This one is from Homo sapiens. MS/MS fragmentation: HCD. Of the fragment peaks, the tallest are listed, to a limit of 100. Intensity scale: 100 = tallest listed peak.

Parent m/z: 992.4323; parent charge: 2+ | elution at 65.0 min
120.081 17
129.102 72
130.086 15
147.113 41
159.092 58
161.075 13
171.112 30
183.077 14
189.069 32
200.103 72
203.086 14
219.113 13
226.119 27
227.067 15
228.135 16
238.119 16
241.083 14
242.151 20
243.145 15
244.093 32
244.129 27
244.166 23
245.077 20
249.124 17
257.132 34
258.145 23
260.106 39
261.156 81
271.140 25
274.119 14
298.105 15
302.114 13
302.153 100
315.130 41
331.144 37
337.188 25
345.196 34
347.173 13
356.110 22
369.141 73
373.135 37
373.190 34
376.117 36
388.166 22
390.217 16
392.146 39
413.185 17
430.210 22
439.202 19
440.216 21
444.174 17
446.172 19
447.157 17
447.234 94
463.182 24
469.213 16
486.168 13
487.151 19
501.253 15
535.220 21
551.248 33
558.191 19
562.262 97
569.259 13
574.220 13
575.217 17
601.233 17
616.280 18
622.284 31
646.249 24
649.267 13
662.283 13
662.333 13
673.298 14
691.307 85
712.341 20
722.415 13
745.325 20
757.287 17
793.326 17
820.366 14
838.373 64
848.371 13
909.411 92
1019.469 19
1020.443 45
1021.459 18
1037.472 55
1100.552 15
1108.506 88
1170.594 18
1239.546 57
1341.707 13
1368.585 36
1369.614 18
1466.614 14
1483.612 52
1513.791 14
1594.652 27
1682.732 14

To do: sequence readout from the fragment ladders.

Given a precursor m/z of 992.4323 and a charge of 2+, the neutral mass equals 1982.850 Da.

y ladder, starting at 19.018 for water plus a proton, read from the C-terminus:
y1 147.113: +128.095 = K
y2 261.156: +114.043 = N
y3 447.234: +186.078 = W
y4 562.262: +115.028 = D
y5 691.307: +129.045 = E
y6 838.373: +147.066 = F
y7 909.411: +71.038 = A
y8 1037.472: +128.061 = Q
y9 1108.506: +71.034 = A
y10 1239.546: +131.040 = M
y11 1368.585: +129.039 = E
y12 1483.612: +115.027 = D
Subtract the last y ion from the whole peptide (MH+): 500.25 = a gap, not read here

The b series is read from the N-terminus and starts from a proton (1.007):
b2 171.112: +170.105 = tentatively A + V, or G + L/I, order unknown
b3 302.153: +131.041 = M
b4 373.190: +71.037 = A
b5 501.253: +128.063 = Q
b6 616.280: +115.027 = D
b7 745.325: +129.045 = E

The steps fix [gap 170.105]MAQDEMAQAFEDWNK, where a mass stands for residues that they leave open.

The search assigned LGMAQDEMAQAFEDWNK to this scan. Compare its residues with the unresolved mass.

LG weighs 170.106, for the gap of 170.105.
Calculated mass 1982.850 Da; observed 1982.850 Da.

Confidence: 0.99
What each peak is: y1 147.11, y2 261.16, y3 447.23, y4 562.26, y5 691.31, y6 838.37, y7 909.41, y8 1037.47, y9 1108.51, y10 1239.55, y11 1368.59, y12 1483.61, y14 1682.73, b2 171.11, b3 302.15, b4 373.19, b5 501.25, b6 616.28, b7 745.33, y1-H2O 129.10, y1-NH3 130.09, y2-H2O 243.15, y2-NH3 244.13, y3-NH3 430.21, y5-H2O 673.30, y6-H2O 820.37, y8-H2O 1019.47, y8-NH3 1020.44, y13-NH3 1594.65, a4 345.20, internal GM-CO 161.08, internal GM 189.07, internal AQ 200.10, internal MA 203.09, internal AF 219.11, internal DE-H2O 227.07, internal QD 244.09, internal DE 245.08, internal GMA 260.11, internal AQA 271.14, internal DW-CO 274.12, internal DW 302.11, internal AQD 315.13, internal MAQ 331.14, internal QAF 347.17, internal QDE 373.14, internal DEM 376.12, internal GMAQ 388.17, internal FED 392.15, internal AQDE 444.17, internal MAQD 446.17, internal DEMA 447.16, internal AFED 463.18, imm F 120.08, imm W 159.09